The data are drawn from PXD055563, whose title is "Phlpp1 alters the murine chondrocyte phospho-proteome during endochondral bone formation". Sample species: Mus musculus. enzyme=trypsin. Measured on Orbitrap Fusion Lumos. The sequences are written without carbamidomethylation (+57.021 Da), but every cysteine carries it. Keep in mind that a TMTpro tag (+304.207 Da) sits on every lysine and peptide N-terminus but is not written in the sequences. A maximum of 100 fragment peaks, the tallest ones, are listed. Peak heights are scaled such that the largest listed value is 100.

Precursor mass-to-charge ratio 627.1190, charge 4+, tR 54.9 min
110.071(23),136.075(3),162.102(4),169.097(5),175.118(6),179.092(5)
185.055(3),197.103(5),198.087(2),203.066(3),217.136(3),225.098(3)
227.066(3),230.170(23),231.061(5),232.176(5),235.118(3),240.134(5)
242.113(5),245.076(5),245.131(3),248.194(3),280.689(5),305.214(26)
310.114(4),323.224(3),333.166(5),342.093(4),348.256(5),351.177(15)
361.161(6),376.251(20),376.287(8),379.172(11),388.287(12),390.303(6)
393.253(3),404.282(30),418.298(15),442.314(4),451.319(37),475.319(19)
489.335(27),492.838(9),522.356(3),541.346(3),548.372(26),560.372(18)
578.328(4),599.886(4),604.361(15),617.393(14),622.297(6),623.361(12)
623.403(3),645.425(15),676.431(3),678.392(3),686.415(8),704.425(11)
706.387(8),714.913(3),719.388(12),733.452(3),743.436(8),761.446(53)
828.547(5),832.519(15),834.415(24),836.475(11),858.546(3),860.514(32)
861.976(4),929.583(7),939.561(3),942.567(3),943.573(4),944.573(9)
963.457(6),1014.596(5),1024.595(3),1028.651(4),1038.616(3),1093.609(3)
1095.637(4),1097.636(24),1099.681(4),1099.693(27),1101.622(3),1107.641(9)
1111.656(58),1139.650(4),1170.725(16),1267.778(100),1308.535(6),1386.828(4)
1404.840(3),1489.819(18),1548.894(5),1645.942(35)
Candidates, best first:
1) ALAGSGVPGSHPAAVAGRPPK | 0.99
Modifications: only the fixed ones; Elemental formula: C99[13C]14H187N29[15N]4O30; Calculated monoisotopic mass: 2504.4473 Da; Precursor mass error: -0.1 ppm; Matched intensity: 54%; Source protein: RNA exonuclease 4 (Rexo4, Q6PAQ4); Organism: Mus musculus; Measured neutral mass: 2504.447 Da; Order not fixed by the main ion series: G17-R18
Annotated peaks: 1267.778 [y10] | 761.446 [b6] | 451.319 [y1] | 1645.942 [y14] | 860.514 [b7] | 1099.693 [y8] | 489.335 [b2] | 305.214 [tag ion] | 548.372 [y2] | 110.071 [H immonium] | 376.251 [b1] | 560.372 [b3] | 1170.725 [y9] | 645.425 [y3] | 832.519 [a7] | 617.393 [b4] | 704.425 [b5] | 379.172 [int PGSH] | 686.415 [b5-H2O] | 743.436 [b6-H2O] | 929.583 [y6] | 242.113 [int PGS] | 240.134 [int PAA] | 169.097 [int PA] | 1014.596 [b9] | 197.103 [int SH-CO] | 1548.894 [y13] | 348.256 [a1] | 1028.651 [y7] | 225.098 [int SH] | 235.118 [int HP] | 939.561 [b8-H2O] | 1404.840 [y11] | 676.431 [a5] | 733.452 [a6] | 858.546 [y5] | 1101.622 [b10]